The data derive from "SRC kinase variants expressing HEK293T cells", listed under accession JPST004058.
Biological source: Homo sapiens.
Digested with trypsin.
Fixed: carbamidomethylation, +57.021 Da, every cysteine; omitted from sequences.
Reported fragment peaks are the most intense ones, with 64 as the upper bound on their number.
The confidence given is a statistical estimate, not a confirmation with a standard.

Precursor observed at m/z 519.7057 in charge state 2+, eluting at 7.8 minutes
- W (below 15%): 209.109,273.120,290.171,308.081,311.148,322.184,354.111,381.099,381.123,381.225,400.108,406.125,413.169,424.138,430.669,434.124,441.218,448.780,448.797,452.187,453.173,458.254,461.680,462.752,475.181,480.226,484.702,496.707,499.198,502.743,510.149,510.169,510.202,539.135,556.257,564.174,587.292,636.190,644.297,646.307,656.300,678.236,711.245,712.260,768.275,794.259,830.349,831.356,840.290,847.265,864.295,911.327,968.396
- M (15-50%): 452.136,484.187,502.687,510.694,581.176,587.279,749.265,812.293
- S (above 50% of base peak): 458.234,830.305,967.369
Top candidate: AHY[+79.9663]EPADR
ID confidence: secure, 99%
Modified residues: phosphorylation on Y3 | Elemental formula: C41H60N13O17P | Monoisotopic mass: 1037.3968 Da | Matched intensity: 58% | Cleavages seen: 7 of 7 | Organism: Homo sapiens | Neutral mass: 1037.397 Da | Residues the ladder does not order: none
Explained peaks: y4+ 458.23 | y5+ +E 587.28 | y6+ +Y[+79.9663] 830.31 | y7+ +H 967.37 | y7++ 484.19 | b3+ +AHY[+79.9663] 452.14 | b4+ +E 581.18 | b5+ +P 678.24 | b6+ +A 749.27 | b7+ +D 864.30 | y2-NH3+ 273.12 | y6-H2O+ 812.29 | y7-H2O++ 475.18 | b3-H2O+ 434.12 | a3+ 424.14 | precursor-H2O++ 510.69 | int HY[+79.9663] 381.10 | int EPAD 413.17